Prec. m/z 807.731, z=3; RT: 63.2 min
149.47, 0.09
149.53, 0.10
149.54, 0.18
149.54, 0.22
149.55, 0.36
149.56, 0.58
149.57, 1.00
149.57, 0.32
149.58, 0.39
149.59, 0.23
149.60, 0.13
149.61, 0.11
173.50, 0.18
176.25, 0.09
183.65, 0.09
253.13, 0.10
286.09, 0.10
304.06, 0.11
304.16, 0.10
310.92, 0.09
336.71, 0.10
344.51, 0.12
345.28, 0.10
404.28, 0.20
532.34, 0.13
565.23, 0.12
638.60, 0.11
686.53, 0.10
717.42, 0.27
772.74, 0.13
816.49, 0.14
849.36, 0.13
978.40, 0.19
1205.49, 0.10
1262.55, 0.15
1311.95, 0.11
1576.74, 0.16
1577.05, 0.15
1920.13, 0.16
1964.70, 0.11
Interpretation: [TMTpro]-VQGQVSQQGQVEAEETDER (0.90)
Mods: a TMTpro tag on the N-terminus | Explained intensity: 18% | Cleavages seen: 8 of 18 | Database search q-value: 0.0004 | Neutral mass: 2420.171 Da | Order not shown by the fragments: G3-Q4, S6-Q8, G9-V11, A13-D17, E18-R19
Identified fragments: y2 (304.16), b1 (404.28), b2 (532.34), b4 (717.42), b5 (816.49), y7 (849.36), y8 (978.40), y11 (1262.55)

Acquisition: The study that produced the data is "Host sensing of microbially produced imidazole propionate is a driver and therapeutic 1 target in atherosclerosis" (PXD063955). The sample originates from Mus musculus. Peptides were produced with trypsin as the protease. MS/MS on Orbitrap Fusion, fragmentation by HCD.